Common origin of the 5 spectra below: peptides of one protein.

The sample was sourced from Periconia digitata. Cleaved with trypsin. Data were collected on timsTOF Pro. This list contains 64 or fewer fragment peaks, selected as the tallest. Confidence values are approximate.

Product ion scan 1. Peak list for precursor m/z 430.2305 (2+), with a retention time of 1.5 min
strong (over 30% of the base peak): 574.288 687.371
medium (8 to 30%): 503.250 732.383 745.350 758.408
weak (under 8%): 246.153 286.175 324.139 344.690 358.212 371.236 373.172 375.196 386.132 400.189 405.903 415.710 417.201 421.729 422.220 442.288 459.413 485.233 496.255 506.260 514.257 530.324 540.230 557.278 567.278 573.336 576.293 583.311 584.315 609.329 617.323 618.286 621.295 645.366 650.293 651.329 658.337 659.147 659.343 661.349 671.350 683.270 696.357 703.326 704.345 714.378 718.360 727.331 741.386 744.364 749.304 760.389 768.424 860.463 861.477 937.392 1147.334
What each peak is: 246.15 = y2, 286.18 = b3, 375.20 = y3, 503.25 = y4, 574.29 = y5, 687.37 = y6, 741.39 = y7-NH3, 758.41 = y7
Peptide candidates: {"TAIAQEAR": "very strong, 99%"}

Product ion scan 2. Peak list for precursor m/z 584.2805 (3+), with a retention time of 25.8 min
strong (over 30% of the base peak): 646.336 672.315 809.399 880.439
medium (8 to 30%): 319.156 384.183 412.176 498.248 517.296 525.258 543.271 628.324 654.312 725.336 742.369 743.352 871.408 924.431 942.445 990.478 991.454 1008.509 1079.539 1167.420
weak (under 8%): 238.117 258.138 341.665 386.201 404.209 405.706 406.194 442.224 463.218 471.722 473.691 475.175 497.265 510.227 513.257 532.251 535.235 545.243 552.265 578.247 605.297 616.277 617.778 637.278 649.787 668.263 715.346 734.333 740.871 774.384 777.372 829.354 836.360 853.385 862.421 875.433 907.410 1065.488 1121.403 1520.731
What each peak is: 258.14 = y2-NH3, 386.20 = y3-H2O, 404.21 = y3, 406.19 = YEL internal, 412.18 = b4-H2O, 442.22 = AQLE internal, 517.30 = y4, 525.26 = b5-H2O, 535.24 = YELE internal, 543.27 = b5, 628.32 = y5-H2O, 646.34 = y5, 654.31 = b6-H2O, 672.32 = b6, 725.34 = b7-H2O, 743.35 = b7, 809.40 = y6, 853.39 = b8-H2O, 862.42 = y7-H2O, 871.41 = b8, 880.44 = y7, 924.43 = b9-H2O, 942.45 = b9, 990.48 = y8-H2O, 991.45 = y8-NH3, 1008.51 = y8, 1079.54 = y9, 1520.73 = y13
Peptide candidates: {"ETAQLEAQAYELEQK": "very strong, 99%"}

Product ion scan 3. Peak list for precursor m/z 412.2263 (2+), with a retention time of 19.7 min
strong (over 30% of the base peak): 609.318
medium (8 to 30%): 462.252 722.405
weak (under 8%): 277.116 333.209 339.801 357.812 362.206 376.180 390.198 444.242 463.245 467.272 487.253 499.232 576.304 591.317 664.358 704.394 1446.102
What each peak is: 277.12 = FE internal, 333.21 = y3, 362.21 = b3, 390.20 = LFE internal, 444.24 = y4-H2O, 462.25 = y4, 591.32 = y5-H2O, 609.32 = y5, 704.39 = y6-H2O, 722.41 = y6
Peptide candidates: {"TLFEVSK": "very strong, 99%"}

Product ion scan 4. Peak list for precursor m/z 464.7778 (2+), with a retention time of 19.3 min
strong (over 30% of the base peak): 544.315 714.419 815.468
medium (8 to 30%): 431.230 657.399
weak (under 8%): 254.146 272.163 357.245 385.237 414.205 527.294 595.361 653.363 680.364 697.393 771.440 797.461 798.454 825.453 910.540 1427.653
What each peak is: 254.15 = b3-H2O, 272.16 = b3, 357.25 = a4, 385.24 = b4, 414.21 = y4-NH3, 431.23 = y4, 527.29 = y5-NH3, 544.32 = y5, 657.40 = y6, 697.39 = y7-NH3, 714.42 = y7, 797.46 = y8-H2O, 798.45 = y8-NH3, 815.47 = y8
Peptide candidates: {"ITGILNAAR": "very strong, 99%"}

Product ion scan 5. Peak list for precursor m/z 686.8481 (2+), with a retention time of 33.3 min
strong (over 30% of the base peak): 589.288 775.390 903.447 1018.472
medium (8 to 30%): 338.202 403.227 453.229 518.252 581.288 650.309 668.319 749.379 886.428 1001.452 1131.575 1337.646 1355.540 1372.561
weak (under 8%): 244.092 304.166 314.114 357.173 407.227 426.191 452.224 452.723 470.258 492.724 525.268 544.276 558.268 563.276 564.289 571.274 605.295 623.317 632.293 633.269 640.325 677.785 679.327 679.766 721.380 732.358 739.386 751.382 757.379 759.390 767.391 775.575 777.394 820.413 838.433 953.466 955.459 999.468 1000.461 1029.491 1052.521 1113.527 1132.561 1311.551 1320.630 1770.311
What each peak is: 244.09 = DQ internal, 338.20 = b3-NH3, 357.17 = LDQ internal, 403.23 = y3, 452.22 = y8++, 453.23 = b4-NH3, 470.26 = b4, 518.25 = y4, 571.27 = y5-H2O, 581.29 = b5-NH3, 589.29 = y5, 668.32 = b6-NH3, 757.38 = y7-H2O, 767.39 = b7-NH3, 775.39 = y7, 838.43 = b8-NH3, 886.43 = y8-NH3, 903.45 = y8, 1000.46 = y9-H2O, 1001.45 = y9-NH3, 1018.47 = y9, 1052.52 = b10-NH3
Peptide candidates: {"QILDQSVADVER": "very strong, 99%"}

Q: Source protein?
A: ATP synthase subunit 4 (PDIGIT_LOCUS2311, A0A9W4U6J1).

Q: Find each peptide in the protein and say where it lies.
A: ITGILNAAR (124-132), TLFEVSK (158-164), ETAQLEAQAYELEQK (165-179), TAIAQEAR (180-187), QILDQSVADVER (228-239).

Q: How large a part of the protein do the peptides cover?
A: 51 of 245 residues, which is 21%.